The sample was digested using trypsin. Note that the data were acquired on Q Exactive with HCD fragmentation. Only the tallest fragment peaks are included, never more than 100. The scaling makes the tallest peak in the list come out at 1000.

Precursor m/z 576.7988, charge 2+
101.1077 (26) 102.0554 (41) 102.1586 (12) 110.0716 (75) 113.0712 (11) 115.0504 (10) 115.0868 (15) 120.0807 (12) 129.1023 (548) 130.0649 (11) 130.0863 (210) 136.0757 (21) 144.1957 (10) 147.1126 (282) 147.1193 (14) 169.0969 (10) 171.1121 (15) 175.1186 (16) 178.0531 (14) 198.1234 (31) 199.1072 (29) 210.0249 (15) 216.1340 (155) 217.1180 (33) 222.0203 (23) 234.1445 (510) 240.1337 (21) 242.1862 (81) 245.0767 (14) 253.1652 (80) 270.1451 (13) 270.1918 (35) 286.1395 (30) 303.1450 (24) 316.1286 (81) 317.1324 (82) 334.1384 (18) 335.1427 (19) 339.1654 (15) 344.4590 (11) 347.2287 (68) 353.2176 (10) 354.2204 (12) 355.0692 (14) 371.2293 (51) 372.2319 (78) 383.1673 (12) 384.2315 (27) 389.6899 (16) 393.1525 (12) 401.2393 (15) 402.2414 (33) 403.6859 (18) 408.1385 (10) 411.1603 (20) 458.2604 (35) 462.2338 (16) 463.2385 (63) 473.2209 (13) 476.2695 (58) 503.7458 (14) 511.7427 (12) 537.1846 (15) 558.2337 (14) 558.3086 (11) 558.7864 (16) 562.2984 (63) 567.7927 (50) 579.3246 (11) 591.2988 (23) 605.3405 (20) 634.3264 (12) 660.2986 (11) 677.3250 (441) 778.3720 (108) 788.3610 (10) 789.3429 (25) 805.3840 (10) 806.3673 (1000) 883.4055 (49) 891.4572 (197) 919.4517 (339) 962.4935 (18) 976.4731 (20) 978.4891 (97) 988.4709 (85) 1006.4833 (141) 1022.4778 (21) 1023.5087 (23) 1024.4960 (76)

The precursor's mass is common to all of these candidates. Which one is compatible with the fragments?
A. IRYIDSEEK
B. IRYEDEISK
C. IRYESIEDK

Option B: IRYEDEISK. Counting the matched b and y ions gives 5 for A, 15 for B and 8 for C.

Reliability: 99%
Interpreted peaks: 806.3673 b6, 129.1023 y1-H2O, 234.1445 y2, 677.3250 b5, 919.4517 b7, 147.1126 y1, 130.0863 y1-NH3, 891.4572 a7, 216.1340 y2-H2O, 1006.4833 b8, 778.3720 a6, 978.4891 a8, 988.4709 b8-H2O, 253.1652 b2-NH3, 347.2287 y3, 562.2984 b4, 476.2695 y4, 567.7927 prec-H2O++, 883.4055 y7, 102.0554 imm. E, 270.1918 b2, 458.2604 y4-H2O, 217.1180 y2-NH3, 101.1077 imm. K, 789.3429 b6-NH3, 591.2988 y5, 1022.4778 y8-NH3, 136.0757 imm. Y, 403.6859 b6++, 339.1654 b5++, 537.1846 internal YEDE, 245.0767 internal ED, 503.7458 b8++, 511.7427 y8-NH3++, 660.2986 b5-NH3, 408.1385 internal YED, 788.3610 b6-H2O